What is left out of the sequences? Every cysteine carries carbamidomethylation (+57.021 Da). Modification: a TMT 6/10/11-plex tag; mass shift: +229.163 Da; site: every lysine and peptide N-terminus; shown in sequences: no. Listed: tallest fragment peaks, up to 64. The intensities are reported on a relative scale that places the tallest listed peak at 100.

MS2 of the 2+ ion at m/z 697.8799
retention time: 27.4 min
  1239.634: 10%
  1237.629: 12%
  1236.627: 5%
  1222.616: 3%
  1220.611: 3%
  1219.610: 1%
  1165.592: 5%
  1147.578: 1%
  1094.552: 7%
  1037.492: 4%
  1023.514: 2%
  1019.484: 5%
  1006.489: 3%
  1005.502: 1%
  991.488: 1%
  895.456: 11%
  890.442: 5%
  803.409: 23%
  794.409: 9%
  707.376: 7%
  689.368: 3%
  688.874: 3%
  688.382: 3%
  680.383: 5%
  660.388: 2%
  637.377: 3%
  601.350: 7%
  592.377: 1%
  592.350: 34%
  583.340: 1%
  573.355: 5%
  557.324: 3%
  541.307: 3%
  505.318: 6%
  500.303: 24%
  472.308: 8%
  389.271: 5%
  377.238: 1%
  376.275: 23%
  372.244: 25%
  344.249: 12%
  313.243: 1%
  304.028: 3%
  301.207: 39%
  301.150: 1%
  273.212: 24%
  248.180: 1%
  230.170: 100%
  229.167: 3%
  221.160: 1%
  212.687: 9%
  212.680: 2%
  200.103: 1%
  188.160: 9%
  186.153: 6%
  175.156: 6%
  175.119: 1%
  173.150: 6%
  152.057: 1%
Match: AAQTSDSEK
P(correct): 99%
Other possibilities: none close
Precursor error: -0.2 ppm | Matched intensity: 78% | Species: Mus musculus | Residues whose order the peaks leave open: none
Peak labels:
376.275,y1
505.318,y2
592.350,y3
707.376,y4
794.409,y5
895.456,y6
1023.514,y7
1094.552,y8
301.207,b1
372.244,b2
500.303,b3
601.350,b4
688.382,b5
803.409,b6
890.442,b7
1019.484,b8
1005.502,y7-18
1006.489,y7-17
583.340,b4-18
273.212,a1
344.249,a2
472.308,a3
573.355,a4
660.388,a5
991.488,a8
688.874,prec-18^2
689.368,prec-17^2
200.103,int. AQ
301.150,int. AQT
230.170,intact tag

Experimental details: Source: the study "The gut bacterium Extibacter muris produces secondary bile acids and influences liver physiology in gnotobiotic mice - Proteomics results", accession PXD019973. The biological source of the sample is Mus musculus. Peptides were generated by digestion with trypsin. Instrument used: Q Exactive HF.